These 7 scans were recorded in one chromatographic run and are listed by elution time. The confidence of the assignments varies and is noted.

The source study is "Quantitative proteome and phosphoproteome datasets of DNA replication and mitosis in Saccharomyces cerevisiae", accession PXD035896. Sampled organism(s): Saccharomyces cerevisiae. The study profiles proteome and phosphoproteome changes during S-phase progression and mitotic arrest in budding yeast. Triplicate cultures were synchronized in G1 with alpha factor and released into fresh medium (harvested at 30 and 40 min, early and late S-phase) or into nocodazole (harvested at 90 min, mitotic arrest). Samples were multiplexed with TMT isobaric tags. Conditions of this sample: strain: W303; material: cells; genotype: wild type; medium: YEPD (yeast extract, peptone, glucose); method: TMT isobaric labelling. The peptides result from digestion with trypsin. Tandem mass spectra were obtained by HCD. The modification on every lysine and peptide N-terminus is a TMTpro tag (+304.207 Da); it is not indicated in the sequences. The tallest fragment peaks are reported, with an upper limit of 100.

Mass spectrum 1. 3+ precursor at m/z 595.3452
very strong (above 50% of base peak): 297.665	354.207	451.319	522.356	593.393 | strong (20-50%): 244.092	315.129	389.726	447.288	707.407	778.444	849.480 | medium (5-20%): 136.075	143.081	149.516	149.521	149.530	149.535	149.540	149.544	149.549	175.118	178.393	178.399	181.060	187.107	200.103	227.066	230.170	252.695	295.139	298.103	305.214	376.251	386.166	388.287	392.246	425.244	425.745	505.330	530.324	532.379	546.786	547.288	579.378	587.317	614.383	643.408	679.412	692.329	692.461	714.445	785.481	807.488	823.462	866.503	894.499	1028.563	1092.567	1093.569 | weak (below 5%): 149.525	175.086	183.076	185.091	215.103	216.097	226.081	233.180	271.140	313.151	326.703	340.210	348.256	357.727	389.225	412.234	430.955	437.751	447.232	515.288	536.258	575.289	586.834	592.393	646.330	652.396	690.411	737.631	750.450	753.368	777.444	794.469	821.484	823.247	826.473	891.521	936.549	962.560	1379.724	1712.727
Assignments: 593.393: y3; 451.319: y1; 522.356: y2; 707.407: b4; 778.444: b5; 447.288: b2; 849.480: b6; 315.129: internal AQD; 714.445: b5-CH4SO; 692.461: y4; 305.214: intact tag; 376.251: b1; 807.488: y5; 530.324: b3-CH4SO; 643.408: b4-CH4SO; 1093.569: b8 iso1; 1092.567: b8; 679.412: a4; 386.166: internal AAQD; 785.481: b6-CH4SO; 1028.563: b8-CH4SO; 505.330: y2-NH3; 348.256: a1; 821.484: a6; 271.140: internal AAQ; 750.450: a5
Peptide call: AAM[Oxidation]LAAQDVAAK
Chance of being right: 99%
Theoretical neutral mass: 1783.0159 Da
Residues the ladder does not order: M3-L4

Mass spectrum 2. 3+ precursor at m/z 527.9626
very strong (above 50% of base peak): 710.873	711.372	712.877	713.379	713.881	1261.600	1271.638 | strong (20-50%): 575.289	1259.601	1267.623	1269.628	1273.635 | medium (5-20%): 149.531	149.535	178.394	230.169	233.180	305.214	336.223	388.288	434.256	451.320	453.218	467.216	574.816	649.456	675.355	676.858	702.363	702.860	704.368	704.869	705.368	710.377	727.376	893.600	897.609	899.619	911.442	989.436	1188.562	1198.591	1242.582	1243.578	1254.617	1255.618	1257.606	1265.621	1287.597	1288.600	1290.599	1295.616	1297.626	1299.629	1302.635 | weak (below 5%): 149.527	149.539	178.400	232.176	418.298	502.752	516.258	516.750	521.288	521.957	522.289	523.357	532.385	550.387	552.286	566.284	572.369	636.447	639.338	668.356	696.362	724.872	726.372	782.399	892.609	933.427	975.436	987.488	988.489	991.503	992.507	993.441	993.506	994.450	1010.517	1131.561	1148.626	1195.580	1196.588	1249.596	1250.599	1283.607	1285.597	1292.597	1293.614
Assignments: 451.320: y1; 574.816: y7(2+); 434.256: b1; 305.214: intact tag; 649.456: y3; 550.387: y2; 522.289: precursor-NH3(3+); 1148.626: y7; 1131.561: b7; 521.288: b2; 521.957: precursor-H2O(3+); 782.399: b4; 668.356: b3; 933.427: b5
Peptide call: ESFNEVVK and a sodium ion in place of a proton (+21.982 Da), position not fixed by the fragments
Chance of being right: 40%

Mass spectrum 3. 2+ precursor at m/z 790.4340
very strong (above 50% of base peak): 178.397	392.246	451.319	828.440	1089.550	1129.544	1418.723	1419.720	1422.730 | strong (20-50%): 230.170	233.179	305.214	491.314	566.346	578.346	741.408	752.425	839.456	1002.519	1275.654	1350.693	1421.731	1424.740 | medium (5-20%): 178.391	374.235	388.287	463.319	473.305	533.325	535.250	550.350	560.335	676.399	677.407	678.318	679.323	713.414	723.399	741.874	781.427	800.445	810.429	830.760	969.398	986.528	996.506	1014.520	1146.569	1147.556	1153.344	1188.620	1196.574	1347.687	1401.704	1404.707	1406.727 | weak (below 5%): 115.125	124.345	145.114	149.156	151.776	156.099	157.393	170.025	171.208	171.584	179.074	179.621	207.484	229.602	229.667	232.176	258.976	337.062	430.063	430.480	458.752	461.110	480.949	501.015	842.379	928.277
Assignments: 451.319: y1; 1129.544: b7; 1089.550: y6; 392.246: b1; 828.440: b5; 839.456: y4; 578.346: b3; 305.214: intact tag; 566.346: y2; 741.408: b4; 491.314: b2; 1002.519: y5; 752.425: y3; 713.414: a4; 723.399: b4-H2O; 1014.520: b6; 463.319: a2; 810.429: b5-H2O; 996.506: b6-H2O; 986.528: a6; 781.427: precursor-H2O(2+); 550.350: a3; 800.445: a5; 1188.620: y7; 560.335: b3-H2O; 473.305: b2-H2O
Peptide call: SVSYSWDK
Chance of being right: 99%
Theoretical neutral mass: 1578.8539 Da
Protein's organism: Saccharomyces cerevisiae
Residues the ladder does not order: none

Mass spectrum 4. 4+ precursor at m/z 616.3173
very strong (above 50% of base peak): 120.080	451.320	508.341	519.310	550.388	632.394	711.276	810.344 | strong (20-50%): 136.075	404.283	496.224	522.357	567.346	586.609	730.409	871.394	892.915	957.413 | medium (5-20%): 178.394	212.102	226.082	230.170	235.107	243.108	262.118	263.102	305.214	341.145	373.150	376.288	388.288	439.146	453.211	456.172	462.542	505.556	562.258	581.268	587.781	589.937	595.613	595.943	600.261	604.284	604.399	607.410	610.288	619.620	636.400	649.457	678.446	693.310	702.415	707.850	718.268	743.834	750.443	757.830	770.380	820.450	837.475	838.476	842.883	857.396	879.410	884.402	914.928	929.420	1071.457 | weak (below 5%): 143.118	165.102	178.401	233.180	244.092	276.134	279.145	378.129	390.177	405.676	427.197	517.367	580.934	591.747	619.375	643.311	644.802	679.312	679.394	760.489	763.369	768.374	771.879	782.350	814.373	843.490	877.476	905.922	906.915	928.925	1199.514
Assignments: 451.320: y1; 519.310: b2; 120.080: F immonium; 632.394: b3; 404.283: b1; 522.357: y2; 305.214: intact tag; 456.172: internal PNED; 718.268: internal PNEDFD; 636.400: y3; 838.476: y5 iso1; 604.399: a3; 341.145: internal PNE; 837.475: y5; 820.450: y5-NH3; 376.288: a1; 750.443: y4; 843.490: b5; 619.375: y3-NH3; 906.915: y13-NH3(2+); 378.129: internal DFD
Peptide call: VDIPNEDFDFQSNNAK at M+1
Chance of being right: 99%
Theoretical neutral mass: 2460.2418 Da
Protein's organism: Saccharomyces cerevisiae
Residues the ladder does not order: P4-N5, E6-Q11

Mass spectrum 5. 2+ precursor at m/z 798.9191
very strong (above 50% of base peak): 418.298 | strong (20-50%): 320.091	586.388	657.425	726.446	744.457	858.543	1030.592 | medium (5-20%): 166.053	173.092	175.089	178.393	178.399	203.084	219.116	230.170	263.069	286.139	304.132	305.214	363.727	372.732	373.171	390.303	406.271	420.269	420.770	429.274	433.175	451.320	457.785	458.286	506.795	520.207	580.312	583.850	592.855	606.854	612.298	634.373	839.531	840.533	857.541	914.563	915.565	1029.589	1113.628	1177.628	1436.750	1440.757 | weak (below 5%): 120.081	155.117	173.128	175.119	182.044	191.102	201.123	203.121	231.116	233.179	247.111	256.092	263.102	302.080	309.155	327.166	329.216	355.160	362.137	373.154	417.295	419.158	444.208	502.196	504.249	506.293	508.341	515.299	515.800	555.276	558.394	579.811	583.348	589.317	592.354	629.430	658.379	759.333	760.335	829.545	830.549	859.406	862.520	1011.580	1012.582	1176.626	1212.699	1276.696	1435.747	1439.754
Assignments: 418.298: b1; 744.457: b5; 657.425: b4; 586.388: b3; 320.091: internal GDM[Oxidation]; 726.446: b5-H2O; 286.139: internal LGD; 857.541: b6; 390.303: a1; 1029.589: b8; 373.171: internal SLGD; 305.214: intact tag; 173.092: y2-H2O; 840.533: b6-H2O iso1; 839.531: b6-H2O; 433.175: internal LGDM[Oxidation]; 915.565: b7 iso1; 914.563: b7; 304.132: y3-H2O; 191.102: y2; 327.166: internal PAAS; 629.430: a4; 558.394: a3; 1011.580: b8-H2O; 419.158: internal GDM[Oxidation]V; 1176.626: b9; 362.137: internal DM[Oxidation]V; 829.545: a6; 504.249: y5-CH4SO
Peptide call: LPAASLGDM[Oxidation]VMAT
Chance of being right: 98%
Theoretical neutral mass: 1595.8224 Da
Protein's organism: Saccharomyces cerevisiae
Residues the ladder does not order: P2-A3, V10-M11, A12-T13

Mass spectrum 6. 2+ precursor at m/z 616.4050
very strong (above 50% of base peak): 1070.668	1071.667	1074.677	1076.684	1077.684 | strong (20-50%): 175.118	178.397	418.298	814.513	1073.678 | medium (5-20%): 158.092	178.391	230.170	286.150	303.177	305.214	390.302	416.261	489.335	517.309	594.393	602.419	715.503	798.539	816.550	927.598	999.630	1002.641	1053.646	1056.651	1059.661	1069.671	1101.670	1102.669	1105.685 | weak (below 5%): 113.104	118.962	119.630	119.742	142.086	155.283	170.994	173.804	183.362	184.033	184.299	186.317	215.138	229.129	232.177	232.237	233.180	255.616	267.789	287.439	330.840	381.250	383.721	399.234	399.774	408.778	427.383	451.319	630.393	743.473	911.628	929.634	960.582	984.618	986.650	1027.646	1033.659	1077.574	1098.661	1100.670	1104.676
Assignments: 814.513: y8; 418.298: b1; 175.118: y1; 602.419: b3; 715.503: b4; 816.550: b5; 489.335: b2; 286.150: y3-NH3; 798.539: b5-H2O; 390.302: a1; 517.309: y5; 158.092: y1-NH3; 305.214: intact tag; 416.261: y4; 303.177: y3; 743.473: y7; 399.234: y4-NH3; 630.393: y6; 911.628: b6-H2O; 229.129: y2-NH3; 986.650: b7; 929.634: b6
Peptide call: IALLTIGAR
Chance of being right: 99%
Theoretical neutral mass: 1230.7984 Da
Protein's organism: Saccharomyces cerevisiae
Residues the ladder does not order: none

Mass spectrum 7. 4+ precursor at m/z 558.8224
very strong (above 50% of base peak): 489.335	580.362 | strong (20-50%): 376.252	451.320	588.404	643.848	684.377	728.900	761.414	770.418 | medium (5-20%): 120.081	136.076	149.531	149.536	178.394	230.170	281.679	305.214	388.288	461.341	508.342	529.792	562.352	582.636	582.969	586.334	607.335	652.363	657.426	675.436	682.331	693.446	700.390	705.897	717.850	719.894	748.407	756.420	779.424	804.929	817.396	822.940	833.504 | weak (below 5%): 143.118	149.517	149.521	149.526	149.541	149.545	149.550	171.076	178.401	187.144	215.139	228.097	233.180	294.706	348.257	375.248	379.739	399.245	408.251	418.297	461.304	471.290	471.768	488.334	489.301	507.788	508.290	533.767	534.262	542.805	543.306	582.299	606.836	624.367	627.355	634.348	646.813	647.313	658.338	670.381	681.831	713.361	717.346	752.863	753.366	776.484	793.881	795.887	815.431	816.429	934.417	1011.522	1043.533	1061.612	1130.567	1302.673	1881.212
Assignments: none made
Peptide call: not identified